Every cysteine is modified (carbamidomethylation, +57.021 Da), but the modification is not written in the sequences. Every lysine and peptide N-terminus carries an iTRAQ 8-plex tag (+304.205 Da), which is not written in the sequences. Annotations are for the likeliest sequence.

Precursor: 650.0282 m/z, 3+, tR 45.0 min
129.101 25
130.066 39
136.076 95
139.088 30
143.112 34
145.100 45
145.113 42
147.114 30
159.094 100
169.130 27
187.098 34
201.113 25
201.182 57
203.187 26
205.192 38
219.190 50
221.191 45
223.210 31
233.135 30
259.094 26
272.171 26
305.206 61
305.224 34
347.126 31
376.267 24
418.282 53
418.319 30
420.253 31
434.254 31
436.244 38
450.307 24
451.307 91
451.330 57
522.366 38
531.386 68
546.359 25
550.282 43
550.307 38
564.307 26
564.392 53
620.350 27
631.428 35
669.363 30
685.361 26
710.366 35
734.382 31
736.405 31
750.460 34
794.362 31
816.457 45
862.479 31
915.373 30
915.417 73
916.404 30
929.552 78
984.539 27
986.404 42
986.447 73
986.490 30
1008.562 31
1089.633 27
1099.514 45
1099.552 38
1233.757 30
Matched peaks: 564.392 is y2 +LK; 550.307 is b2 +MN; 915.417 is b5 +YSD; 986.447 is b6 +A; 1099.552 is b7 +I; 685.361 is a3; 136.076 is imm Y; 159.094 is imm W
Proposed sequence: MNYSDAIVWLK
Chance of being right: 0.95
Other candidates: none
Modified residues: only the fixed ones
Chemical formula: C76[13C]14H142N20[15N]2O23S
Precursor mass error: -6.2 ppm
Share of listed intensity explained: 19%
Backbone bonds with an ion: 5 of 10
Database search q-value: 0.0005
Observed mass: 1947.063 Da

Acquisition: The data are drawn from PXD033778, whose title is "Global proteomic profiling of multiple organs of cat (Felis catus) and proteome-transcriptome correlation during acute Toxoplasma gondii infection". Sample species: Felis catus. Sample details: time: 7 days post-infection. Protein digestion was performed with trypsin. Run on TripleTOF 5600.